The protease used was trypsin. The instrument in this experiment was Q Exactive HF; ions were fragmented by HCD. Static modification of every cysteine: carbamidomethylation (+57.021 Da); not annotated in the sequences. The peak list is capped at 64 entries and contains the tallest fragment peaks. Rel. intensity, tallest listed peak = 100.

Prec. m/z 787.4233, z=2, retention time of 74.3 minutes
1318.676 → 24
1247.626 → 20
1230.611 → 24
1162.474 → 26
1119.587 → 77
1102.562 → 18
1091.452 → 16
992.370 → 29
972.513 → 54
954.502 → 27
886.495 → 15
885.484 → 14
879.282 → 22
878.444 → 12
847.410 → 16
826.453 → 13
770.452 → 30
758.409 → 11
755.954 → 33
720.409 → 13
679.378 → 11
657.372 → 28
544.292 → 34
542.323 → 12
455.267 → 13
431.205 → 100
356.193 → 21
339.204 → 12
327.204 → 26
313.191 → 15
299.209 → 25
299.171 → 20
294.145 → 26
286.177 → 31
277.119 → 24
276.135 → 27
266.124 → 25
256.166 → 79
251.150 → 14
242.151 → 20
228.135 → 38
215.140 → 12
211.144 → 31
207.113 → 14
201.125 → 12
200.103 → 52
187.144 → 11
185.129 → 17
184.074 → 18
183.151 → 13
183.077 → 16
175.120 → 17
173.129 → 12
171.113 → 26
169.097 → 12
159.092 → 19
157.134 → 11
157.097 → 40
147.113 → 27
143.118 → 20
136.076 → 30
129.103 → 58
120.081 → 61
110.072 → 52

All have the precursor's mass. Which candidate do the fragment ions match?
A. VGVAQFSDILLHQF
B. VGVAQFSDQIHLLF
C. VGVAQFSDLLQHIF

Result: A, VGVAQFSDILLHQF.

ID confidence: very high, 99%
Peak annotations: y2 294.15, y3 431.21, y4 544.29, y5 657.37, y6 770.45, y7 885.48, y8 972.51, y9 1119.59, y10 1247.63, y11 1318.68, b2 157.10, b3 256.17, b4 327.20, b5 455.27, y2-H2O 276.14, y2-NH3 277.12, y8-H2O 954.50, y9-NH3 1102.56, y10-NH3 1230.61, a2 129.10, a4 299.21, int. VA-CO 143.12, int. VA 171.11, int. AQ 200.10, int. GVA 228.14, int. LH 251.15, int. HQ 266.12, int. VAQ 299.17, int. GVAQ 356.19, Imm-H 110.07, Imm-F 120.08, y7 iso1 886.50